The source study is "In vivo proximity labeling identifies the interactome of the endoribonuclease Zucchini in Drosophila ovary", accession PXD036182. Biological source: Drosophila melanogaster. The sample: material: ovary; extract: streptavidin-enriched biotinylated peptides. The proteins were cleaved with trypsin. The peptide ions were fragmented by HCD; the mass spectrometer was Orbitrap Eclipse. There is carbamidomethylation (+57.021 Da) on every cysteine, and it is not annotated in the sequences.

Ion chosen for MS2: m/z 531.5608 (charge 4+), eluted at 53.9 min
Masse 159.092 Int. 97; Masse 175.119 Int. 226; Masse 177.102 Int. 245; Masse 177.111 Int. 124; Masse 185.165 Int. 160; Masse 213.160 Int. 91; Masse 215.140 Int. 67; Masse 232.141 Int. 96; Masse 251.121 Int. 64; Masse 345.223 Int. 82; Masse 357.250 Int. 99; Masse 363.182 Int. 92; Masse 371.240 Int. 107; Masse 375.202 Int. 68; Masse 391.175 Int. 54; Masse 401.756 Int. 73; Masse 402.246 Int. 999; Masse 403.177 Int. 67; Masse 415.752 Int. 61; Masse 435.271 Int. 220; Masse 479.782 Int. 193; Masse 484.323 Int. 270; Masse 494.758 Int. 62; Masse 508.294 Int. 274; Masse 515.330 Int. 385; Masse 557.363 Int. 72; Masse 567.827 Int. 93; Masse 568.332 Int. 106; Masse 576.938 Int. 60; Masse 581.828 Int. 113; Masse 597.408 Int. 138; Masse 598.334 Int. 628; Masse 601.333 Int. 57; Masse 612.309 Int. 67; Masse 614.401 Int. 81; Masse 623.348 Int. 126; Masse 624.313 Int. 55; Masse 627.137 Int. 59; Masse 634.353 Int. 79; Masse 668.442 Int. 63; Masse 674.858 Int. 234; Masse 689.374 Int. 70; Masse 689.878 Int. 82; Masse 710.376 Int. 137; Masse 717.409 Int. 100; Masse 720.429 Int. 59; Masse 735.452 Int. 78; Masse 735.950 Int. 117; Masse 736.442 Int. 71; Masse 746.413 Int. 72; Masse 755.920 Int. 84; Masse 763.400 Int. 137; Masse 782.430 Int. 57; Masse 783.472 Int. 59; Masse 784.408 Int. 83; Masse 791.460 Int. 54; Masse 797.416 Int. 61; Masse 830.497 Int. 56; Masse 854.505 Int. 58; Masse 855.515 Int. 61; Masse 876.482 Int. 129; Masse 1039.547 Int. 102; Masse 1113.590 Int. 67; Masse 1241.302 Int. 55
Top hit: KLYAGTELYGKTLAVLGLGR
How sure: confident, 99%
Also possible: n/a
PTMs: none
Calculated mass: 2122.2150 Da
Mass error: -0.4 ppm
Matched intensity: 30%
Backbone bonds with an ion: 10 of 19
Source protein: GH03305p (Phgdh, Q9VKI8)
Precursor neutral mass: 2122.214 Da
Order not shown by the fragments: K1-T6, G10-A14
Ion assignments: 175.119: y1, 232.141: y2, 345.223: y3, 402.246: y4, 515.330: y5, 614.401: y6, 634.353: b6, 736.442: y14-18^2, 746.413: b14-18^2, 763.400: b7, 876.482: b8, 1039.547: b9